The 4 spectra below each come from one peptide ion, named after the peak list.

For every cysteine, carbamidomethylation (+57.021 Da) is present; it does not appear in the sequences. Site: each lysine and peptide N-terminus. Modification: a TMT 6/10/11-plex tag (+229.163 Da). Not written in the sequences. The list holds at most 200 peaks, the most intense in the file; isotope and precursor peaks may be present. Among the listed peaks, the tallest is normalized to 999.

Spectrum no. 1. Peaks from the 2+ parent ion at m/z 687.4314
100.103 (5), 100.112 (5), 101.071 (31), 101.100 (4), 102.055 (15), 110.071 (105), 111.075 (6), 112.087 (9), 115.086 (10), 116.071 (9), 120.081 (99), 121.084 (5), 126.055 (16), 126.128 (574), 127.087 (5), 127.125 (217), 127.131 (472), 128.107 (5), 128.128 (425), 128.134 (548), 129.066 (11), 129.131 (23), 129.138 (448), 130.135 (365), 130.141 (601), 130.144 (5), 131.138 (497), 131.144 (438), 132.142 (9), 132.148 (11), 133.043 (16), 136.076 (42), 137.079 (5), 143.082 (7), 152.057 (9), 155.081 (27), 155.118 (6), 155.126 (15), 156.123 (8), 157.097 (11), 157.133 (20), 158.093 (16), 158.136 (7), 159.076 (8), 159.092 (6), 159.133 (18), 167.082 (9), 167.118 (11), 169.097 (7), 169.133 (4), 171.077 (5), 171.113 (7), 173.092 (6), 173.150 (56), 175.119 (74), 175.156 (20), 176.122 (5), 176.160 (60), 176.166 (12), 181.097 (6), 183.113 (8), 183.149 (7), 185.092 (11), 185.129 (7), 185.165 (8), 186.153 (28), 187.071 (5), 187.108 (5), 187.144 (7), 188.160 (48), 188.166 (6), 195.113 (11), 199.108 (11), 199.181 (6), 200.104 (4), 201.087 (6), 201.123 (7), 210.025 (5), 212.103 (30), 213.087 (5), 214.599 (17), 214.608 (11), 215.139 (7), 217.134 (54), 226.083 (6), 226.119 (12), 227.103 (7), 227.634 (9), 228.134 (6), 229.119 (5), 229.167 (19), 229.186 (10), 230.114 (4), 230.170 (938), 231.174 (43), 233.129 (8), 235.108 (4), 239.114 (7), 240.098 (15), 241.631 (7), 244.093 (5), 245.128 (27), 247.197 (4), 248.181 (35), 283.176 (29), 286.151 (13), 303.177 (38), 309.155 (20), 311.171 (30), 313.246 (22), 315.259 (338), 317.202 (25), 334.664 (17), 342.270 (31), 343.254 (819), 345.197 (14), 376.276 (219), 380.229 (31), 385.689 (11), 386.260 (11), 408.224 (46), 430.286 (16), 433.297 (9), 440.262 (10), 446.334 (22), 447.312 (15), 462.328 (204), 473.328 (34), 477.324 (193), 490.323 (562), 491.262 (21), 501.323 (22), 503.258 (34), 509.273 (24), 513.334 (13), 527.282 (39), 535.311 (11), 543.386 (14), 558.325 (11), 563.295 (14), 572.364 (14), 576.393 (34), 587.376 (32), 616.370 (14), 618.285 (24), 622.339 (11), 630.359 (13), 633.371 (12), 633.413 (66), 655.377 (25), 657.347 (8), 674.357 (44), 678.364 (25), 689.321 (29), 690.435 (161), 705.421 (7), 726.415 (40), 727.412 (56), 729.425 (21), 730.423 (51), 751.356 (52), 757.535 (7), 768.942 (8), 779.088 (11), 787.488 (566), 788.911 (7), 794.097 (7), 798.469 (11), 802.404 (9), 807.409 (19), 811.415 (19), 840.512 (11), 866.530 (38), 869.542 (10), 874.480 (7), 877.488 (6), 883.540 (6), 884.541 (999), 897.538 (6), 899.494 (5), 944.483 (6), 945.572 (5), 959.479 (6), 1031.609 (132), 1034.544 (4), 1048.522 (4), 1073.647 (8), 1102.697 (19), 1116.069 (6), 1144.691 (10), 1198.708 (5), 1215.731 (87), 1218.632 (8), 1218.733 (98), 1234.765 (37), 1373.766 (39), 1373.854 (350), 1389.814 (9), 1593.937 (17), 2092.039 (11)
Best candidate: LFPPGGVTK
Certainty: 0.99
Precursor mass error: -0.1 ppm
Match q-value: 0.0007
Protein's organism: Homo sapiens
What each peak is: 120.081 -> F immonium; 121.084 -> F immonium 13C; 126.128 -> tag reporter; 127.087 -> int. PG-CO; 127.125 -> tag reporter; 127.131 -> tag reporter; 128.128 -> tag reporter; 128.134 -> tag reporter; 129.131 -> tag reporter; 129.138 -> tag reporter; 130.135 -> tag reporter; 130.141 -> tag reporter; 130.144 -> tag reporter; 131.138 -> tag reporter; 131.144 -> tag reporter; 132.142 -> tag reporter 13C; 132.148 -> tag reporter 13C; 155.081 -> int. PG; 157.097 -> int. GV; 167.118 -> int. PP-CO; 183.113 -> int. VT-H2O; 195.113 -> int. PP; 201.123 -> int. VT; 212.103 -> int. PGG; 217.134 -> int. FP-CO; 230.170 -> intact tag; 231.174 -> intact tag 13C; 245.128 -> int. FP; 309.155 -> int. PPGG; 311.171 -> int. PGGV; 315.259 -> a1; 343.254 -> b1; 376.276 -> y1; 408.224 -> int. PPGGV; 462.328 -> a2; 477.324 -> y2; 490.323 -> b2; 509.273 -> int. PPGGVT; 576.393 -> y3; 587.376 -> b3; 633.413 -> y4; 690.435 -> y5; 787.488 -> y6; 798.469 -> b6; 866.530 -> y7-H2O; 869.542 -> a7; 884.541 -> y7; 897.538 -> b7; 1031.609 -> y8; 1373.854 -> prec

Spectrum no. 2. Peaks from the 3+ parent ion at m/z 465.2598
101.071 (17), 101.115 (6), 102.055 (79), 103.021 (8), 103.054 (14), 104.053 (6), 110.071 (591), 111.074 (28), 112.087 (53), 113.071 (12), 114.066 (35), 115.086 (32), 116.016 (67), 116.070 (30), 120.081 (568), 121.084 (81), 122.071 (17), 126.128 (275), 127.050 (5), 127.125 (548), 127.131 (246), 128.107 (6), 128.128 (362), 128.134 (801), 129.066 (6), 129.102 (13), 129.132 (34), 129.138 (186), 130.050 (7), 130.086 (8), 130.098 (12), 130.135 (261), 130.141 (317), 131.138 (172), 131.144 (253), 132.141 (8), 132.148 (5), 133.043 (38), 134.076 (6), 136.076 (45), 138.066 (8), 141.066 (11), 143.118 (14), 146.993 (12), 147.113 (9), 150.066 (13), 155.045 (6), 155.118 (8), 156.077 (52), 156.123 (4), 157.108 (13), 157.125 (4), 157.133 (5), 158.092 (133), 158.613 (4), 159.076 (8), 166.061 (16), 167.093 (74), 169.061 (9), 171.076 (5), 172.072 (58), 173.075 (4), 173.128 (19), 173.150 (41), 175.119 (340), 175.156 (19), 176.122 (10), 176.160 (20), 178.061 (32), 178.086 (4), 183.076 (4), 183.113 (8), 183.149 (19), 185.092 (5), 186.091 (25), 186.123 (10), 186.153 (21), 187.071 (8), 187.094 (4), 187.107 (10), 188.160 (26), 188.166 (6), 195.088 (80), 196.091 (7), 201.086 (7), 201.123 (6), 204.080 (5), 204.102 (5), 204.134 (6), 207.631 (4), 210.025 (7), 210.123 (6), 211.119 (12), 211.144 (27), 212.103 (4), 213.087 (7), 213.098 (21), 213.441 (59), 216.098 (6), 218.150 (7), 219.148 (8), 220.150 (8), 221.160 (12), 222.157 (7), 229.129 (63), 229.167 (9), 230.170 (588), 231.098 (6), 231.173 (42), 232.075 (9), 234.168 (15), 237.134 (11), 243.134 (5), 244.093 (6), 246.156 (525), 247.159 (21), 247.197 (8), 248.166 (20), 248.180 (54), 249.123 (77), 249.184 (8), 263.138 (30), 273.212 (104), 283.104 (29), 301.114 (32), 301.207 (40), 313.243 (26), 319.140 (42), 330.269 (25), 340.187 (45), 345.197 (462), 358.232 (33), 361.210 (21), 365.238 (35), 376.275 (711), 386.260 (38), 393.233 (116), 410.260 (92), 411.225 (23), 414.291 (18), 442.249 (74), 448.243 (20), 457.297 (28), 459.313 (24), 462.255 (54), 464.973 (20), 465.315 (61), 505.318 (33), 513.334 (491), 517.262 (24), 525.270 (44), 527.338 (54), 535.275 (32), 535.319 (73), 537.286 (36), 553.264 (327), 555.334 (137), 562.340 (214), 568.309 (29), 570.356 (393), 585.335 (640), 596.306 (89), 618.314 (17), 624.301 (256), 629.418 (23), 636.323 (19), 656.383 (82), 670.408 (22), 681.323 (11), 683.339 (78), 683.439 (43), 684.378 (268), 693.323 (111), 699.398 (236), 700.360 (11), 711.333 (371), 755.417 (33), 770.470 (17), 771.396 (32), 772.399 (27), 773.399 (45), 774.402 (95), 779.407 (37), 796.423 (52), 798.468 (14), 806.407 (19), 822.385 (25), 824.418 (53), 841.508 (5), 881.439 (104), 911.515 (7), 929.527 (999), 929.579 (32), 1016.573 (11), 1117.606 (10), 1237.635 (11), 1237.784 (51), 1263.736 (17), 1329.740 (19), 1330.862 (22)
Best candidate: YCASLGHK
Certainty: 0.99
Precursor mass error: -1.0 ppm
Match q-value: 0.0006
Protein's organism: Homo sapiens
What each peak is: 110.071 -> H immonium; 111.074 -> H immonium 13C; 126.128 -> tag reporter; 127.125 -> tag reporter; 127.131 -> tag reporter; 128.128 -> tag reporter; 128.134 -> tag reporter; 129.132 -> tag reporter; 129.138 -> tag reporter; 130.135 -> tag reporter; 130.141 -> tag reporter; 131.138 -> tag reporter; 131.144 -> tag reporter; 132.141 -> tag reporter 13C; 132.148 -> tag reporter 13C; 133.043 -> C(cam) immonium; 136.076 -> Y immonium; 230.170 -> intact tag; 231.173 -> intact tag 13C; 365.238 -> a1; 376.275 -> y1; 393.233 -> b1; 513.334 -> y2; 525.270 -> a2; 553.264 -> b2; 570.356 -> y3; 596.306 -> a3; 624.301 -> b3; 683.339 -> a4; 683.439 -> y4; 693.323 -> b4-H2O; 711.333 -> b4; 770.470 -> y5; 796.423 -> a5; 806.407 -> b5-H2O; 824.418 -> b5; 841.508 -> y6; 881.439 -> b6

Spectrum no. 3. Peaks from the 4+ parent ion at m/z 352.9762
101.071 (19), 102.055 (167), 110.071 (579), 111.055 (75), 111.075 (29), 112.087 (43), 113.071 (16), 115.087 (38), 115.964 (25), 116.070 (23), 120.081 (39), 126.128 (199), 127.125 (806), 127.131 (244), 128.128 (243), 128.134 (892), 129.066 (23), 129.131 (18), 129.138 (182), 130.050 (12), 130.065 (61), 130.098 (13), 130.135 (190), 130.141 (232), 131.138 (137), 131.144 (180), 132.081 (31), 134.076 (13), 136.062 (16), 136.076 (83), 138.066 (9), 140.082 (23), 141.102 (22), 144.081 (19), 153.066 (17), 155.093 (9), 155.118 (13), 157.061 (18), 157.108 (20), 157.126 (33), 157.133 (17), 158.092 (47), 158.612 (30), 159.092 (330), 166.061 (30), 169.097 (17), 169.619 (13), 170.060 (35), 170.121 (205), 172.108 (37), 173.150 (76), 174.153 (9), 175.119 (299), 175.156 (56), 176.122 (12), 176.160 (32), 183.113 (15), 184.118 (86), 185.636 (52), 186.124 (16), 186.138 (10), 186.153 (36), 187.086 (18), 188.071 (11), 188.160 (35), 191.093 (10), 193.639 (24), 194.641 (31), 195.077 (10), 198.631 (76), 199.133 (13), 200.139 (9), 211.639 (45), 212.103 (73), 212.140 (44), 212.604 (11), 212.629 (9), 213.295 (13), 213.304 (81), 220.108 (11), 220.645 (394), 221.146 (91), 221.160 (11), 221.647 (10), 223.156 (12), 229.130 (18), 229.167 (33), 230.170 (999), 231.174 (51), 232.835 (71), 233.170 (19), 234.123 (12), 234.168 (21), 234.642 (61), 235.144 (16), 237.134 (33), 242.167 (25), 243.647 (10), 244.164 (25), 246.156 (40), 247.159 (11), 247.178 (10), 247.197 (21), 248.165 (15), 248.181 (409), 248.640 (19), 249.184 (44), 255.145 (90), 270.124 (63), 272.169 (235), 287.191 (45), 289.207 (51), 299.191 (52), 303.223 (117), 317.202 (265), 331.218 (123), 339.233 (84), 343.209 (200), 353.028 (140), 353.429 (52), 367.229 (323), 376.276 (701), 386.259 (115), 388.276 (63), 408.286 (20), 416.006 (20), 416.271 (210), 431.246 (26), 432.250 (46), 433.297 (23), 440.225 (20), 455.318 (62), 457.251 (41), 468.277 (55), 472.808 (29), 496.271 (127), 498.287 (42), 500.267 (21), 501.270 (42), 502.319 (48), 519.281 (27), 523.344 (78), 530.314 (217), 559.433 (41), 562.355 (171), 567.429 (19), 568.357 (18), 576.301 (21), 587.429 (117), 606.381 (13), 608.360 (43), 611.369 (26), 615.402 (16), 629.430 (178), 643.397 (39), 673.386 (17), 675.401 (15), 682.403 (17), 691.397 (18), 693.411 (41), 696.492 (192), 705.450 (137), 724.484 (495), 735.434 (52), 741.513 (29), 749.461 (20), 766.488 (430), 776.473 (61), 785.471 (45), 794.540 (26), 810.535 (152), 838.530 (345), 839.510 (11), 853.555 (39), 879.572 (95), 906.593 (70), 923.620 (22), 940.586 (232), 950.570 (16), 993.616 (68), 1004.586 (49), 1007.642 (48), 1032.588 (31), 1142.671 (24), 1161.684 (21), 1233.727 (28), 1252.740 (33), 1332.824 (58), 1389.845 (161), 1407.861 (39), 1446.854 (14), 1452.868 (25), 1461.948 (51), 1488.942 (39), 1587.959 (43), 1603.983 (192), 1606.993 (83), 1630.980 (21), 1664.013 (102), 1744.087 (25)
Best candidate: SVNLHKPR
Certainty: 0.99
Precursor mass error: +2.9 ppm
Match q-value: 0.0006
Protein's organism: Homo sapiens
What each peak is: 110.071 -> H immonium; 111.075 -> H immonium 13C; 112.087 -> R-NH3 immonium; 126.128 -> tag reporter; 127.125 -> tag reporter; 127.131 -> tag reporter; 128.128 -> tag reporter; 128.134 -> tag reporter; 129.131 -> tag reporter; 129.138 -> tag reporter; 130.135 -> tag reporter; 130.141 -> tag reporter; 131.138 -> tag reporter; 131.144 -> tag reporter; 157.108 -> y1-H2O; 158.092 -> y1-NH3; 175.119 -> y1; 176.122 -> y1 13C; 230.170 -> intact tag; 231.174 -> intact tag 13C; 255.145 -> y2-NH3; 272.169 -> y2; 289.207 -> a1; 317.202 -> b1; 388.276 -> a2; 416.271 -> b2; 502.319 -> a3; 530.314 -> b3; 615.402 -> a4; 629.430 -> y3; 643.397 -> b4; 749.461 -> y4-NH3; 766.488 -> y4; 879.572 -> y5; 993.616 -> y6

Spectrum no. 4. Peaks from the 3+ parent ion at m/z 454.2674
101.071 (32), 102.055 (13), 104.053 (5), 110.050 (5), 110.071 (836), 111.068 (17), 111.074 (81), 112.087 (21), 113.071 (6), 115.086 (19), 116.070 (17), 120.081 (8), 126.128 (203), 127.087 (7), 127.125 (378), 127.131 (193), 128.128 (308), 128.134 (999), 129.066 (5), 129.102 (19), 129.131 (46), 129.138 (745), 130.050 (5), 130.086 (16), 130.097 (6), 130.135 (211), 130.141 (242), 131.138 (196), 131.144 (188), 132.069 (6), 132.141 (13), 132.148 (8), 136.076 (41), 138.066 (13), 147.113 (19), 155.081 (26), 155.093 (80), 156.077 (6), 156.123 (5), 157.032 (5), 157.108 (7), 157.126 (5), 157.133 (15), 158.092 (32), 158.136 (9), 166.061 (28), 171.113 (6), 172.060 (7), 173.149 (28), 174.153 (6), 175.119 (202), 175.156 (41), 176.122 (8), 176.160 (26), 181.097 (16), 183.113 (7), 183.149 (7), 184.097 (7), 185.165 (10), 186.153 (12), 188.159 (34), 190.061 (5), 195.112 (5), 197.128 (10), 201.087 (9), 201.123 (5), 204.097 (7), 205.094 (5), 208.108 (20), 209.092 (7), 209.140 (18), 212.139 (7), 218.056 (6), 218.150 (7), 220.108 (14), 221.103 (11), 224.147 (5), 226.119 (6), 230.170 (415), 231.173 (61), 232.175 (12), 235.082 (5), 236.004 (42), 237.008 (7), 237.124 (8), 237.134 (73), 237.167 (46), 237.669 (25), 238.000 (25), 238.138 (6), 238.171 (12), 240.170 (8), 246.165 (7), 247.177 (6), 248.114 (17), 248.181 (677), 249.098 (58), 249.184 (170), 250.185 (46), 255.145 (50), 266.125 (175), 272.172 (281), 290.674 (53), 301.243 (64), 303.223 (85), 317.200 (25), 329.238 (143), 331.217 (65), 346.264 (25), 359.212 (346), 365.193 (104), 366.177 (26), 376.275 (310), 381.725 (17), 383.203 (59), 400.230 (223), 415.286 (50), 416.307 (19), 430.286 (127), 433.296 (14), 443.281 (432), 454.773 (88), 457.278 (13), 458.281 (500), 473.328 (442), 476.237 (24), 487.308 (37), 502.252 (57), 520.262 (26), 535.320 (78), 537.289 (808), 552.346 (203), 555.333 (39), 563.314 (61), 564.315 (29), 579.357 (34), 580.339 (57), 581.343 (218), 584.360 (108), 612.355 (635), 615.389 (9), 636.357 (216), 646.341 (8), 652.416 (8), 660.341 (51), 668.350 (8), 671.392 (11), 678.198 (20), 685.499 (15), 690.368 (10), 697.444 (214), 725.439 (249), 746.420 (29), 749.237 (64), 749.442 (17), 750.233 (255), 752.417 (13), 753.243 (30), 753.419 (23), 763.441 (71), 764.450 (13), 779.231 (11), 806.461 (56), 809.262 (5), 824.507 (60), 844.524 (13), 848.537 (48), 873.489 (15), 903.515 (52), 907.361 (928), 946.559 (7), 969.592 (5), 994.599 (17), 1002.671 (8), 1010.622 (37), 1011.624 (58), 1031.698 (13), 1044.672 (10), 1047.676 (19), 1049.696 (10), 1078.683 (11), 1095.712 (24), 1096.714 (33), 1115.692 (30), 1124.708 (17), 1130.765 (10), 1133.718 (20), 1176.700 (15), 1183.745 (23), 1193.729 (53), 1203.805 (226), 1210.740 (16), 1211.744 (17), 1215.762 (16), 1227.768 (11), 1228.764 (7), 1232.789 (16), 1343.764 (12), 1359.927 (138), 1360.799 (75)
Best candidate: EVPGLVHQPR
Certainty: 0.99
Precursor mass error: -1.6 ppm
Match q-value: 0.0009
Protein's organism: Homo sapiens
What each peak is: 101.071 -> Q immonium; 102.055 -> E immonium; 110.071 -> H immonium; 111.074 -> H immonium 13C; 112.087 -> R-NH3 immonium; 126.128 -> tag reporter; 127.087 -> int. PG-CO; 127.125 -> tag reporter; 127.131 -> tag reporter; 128.128 -> tag reporter; 128.134 -> tag reporter; 129.131 -> tag reporter; 129.138 -> tag reporter; 130.135 -> tag reporter; 130.141 -> tag reporter; 131.138 -> tag reporter; 131.144 -> tag reporter; 132.141 -> tag reporter 13C; 132.148 -> tag reporter 13C; 155.081 -> int. PG; 157.108 -> y1-H2O; 158.092 -> y1-NH3; 171.113 -> int. GL; 175.119 -> y1; 176.122 -> y1 13C; 197.128 -> int. VP; 209.140 -> int. VH-CO; 226.119 -> int. QP; 230.170 -> intact tag; 231.173 -> intact tag 13C; 232.175 -> intact tag 13C2; 237.134 -> int. VH; 255.145 -> y2-NH3; 266.125 -> int. HQ; 272.172 -> y2; 331.217 -> a1; 359.212 -> b1; 365.193 -> int. VHQ; 383.203 -> y3-NH3; 400.230 -> y3; 430.286 -> a2; 458.281 -> b2; 520.262 -> y4-NH3; 537.289 -> y4; 555.333 -> b3; 584.360 -> a4; 612.355 -> b4; 636.357 -> y5; 697.444 -> a5; 725.439 -> b5; 749.442 -> y6; 806.461 -> y7; 824.507 -> b6; 903.515 -> y8

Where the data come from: Sample: Homo sapiens. Enzyme used for proteolysis: trypsin. Instrument used: Q Exactive HF-X. These are deconvoluted peaks, so an ion of higher charge, the precursor included, can appear at its 1+ m/z.